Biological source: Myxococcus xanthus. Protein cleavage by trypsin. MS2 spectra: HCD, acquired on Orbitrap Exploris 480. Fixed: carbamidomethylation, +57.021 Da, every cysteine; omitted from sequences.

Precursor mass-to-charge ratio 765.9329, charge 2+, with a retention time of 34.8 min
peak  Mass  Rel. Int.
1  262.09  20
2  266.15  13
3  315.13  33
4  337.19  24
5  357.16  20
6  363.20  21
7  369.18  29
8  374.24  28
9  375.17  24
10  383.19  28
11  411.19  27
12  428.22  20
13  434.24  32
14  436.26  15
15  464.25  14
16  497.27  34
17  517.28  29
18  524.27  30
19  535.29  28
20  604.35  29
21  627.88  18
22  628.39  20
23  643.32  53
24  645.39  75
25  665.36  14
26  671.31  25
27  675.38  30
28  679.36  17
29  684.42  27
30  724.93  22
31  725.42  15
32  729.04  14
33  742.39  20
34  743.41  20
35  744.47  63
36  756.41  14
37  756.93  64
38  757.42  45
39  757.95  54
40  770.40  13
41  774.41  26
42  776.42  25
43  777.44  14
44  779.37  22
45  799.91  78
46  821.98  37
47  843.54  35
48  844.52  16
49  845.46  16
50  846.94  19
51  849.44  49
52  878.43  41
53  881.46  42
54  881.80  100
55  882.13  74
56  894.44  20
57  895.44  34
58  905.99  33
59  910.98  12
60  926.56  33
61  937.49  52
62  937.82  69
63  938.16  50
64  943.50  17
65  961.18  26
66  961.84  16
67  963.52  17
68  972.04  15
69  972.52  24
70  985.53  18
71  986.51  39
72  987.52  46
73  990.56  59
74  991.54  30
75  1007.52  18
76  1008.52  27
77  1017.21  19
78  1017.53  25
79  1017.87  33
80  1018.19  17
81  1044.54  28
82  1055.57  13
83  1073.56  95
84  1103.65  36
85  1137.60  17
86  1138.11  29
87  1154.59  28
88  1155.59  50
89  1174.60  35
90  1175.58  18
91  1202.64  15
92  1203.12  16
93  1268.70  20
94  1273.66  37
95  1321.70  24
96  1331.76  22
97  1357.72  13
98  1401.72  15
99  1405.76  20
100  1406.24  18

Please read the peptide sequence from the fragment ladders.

At charge 2+, a precursor m/z of 765.9329 gives a neutral mass of 1529.851 Da.

y series read C-terminus first; origin at water plus a proton (19.018):
y? 374.24: +355.22 = an unread stretch
y? 645.39: +271.15 = an unread stretch
y? 744.47: +99.08 = V
y? 843.54: +99.07 = V
y? 990.56: +147.02 = M(+15.99)
y? 1103.65: +113.09 = L/I
y? 1331.76: +228.11 = a mass that would fit D + L/I, or E + V, or M + P
The whole peptide (MH+) lies 199.10 above the last y ion, matching a mass that would fit A + Q

For the b series, read from the N-terminus and start from a proton (1.007):
b? 315.13: +314.12 = a mass that would fit Q + W
b? 428.22: +113.09 = L/I
b? 943.50: +515.28 = an unread stretch
b? 1044.54: +101.04 = T

Joining the ladders at b 315.13 and y 1331.76: 115.02 = D
Joining the ladders at b 943.50 and y 645.39: 57.02 = G
Joining the ladders at b 1044.54 and y 374.24: 113.09 = L/I

From these steps alone: {199.10}DLLM(ox)VVGTL{355.22}. Any L could be I.

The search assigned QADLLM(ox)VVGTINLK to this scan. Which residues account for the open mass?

- QA: calculated 199.096, observed 199.10
- NLK: calculated 355.222, observed 355.22
Total: 1529.849 Da calculated, 1529.851 Da from the precursor.

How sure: 99%
Peak identities:
645.39: y6
756.93: precursor-H2O 2+
744.47: y7
990.56: y9
757.42: precursor-NH3 2+
1103.65: y10
843.54: y8
315.13: b3
524.27: b5-NH3
1044.54: b10
374.24: y3
411.19: b4-NH3
671.31: b6-NH3
1331.76: y12
428.22: b4
943.50: b9
Likely co-fragmented peptide: VAAPPPAATPAAPAPAAEKPVEKPGHQVTSPFVGTFYR (5+, m/z 765.81): b5 436.26, b7 604.35, y5 643.32, b8 675.38, y6 742.39, y8 986.51, y10 1174.60, y11 1273.66, y12 1401.72